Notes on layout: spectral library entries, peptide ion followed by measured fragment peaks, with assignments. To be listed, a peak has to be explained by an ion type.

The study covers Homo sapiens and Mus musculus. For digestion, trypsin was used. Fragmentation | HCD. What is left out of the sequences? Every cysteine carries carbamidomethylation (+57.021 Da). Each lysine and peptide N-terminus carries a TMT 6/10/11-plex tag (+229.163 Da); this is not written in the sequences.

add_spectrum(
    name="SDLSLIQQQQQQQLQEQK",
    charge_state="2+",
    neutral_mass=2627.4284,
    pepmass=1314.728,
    moz=np.array([230.169, 257.123, 317.201, 376.275, 385.182, 432.228, 487.305, 504.333, 517.321, 545.312, 604.349, 614.334, 632.344, 717.433, 727.417, 744.413, 745.426, 761.431, 858.510, 874.517, 985.552, 986.567, 1002.574, 1113.614, 1114.623, 1242.677, 1258.691, 1370.744, 1386.750, 1626.851, 1770.931]),
    i=np.array([784, 176, 133, 451, 100, 945, 74, 474, 65, 364, 158, 145, 1000, 265, 211, 107, 929, 366, 584, 270, 83, 269, 174, 99, 283, 232, 96, 128, 74, 79, 82]),
    annotation=["tag ion", "internal QQ", "b1+", "y1+", "internal QQQ", "b2+", "y2-NH3+", "y2+", "a3+", "b3+", "a4+", "b4-H2O+", "b4+", "a5+", "b5-H2O+", "y4-NH3+", "b5+", "y4+", "b6+", "y5+", "y6-NH3+", "b7+", "y6+", "y7-NH3+", "b8+", "b9+", "y8+", "b10+", "y9+", "b12+", "y12+"]
)
Confidence: 99%

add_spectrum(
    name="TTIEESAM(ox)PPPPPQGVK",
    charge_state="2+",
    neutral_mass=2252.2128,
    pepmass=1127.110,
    moz=np.array([167.119, 195.113, 230.169, 331.216, 376.275, 432.264, 517.355, 532.363, 545.347, 576.312, 674.391, 757.474, 803.433, 854.527, 862.465, 872.457, 890.465, 943.484, 951.578, 961.502, 1044.539, 1048.636, 1108.534, 1145.683]),
    i=np.array([66, 99, 418, 111, 333, 213, 145, 175, 167, 62, 375, 375, 364, 854, 85, 107, 429, 253, 1000, 621, 491, 425, 221, 334]),
    annotation=["internal PP-CO", "internal PP", "tag ion", "b1+", "y1+", "b2+", "a3+", "y3+", "b3+", "internal PPPQGV", "b4+", "y5+", "b5+", "y6+", "a6+", "b6-H2O+", "b6+", "b7-H2O+", "y7+", "b7+", "b8-CH4SO+", "y8+", "b8+", "y9+"]
)
Confidence: 99%

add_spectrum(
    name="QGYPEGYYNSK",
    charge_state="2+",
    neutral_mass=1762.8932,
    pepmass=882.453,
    moz=np.array([136.075, 227.104, 230.169, 330.234, 358.228, 376.275, 415.249, 463.307, 550.318, 577.352, 578.314, 740.413, 804.396, 861.430, 960.494, 1186.587, 1406.672]),
    i=np.array([71, 55, 1000, 192, 289, 308, 409, 134, 524, 135, 418, 181, 80, 79, 163, 308, 71]),
    annotation=["imm. Y", "internal PE", "tag ion", "a1+", "b1+", "y1+", "b2+", "y2+", "a3+", "y3+", "b3+", "y4+", "b5+", "b6+", "y6+", "y8+", "y10+"]
)
Confidence: 99%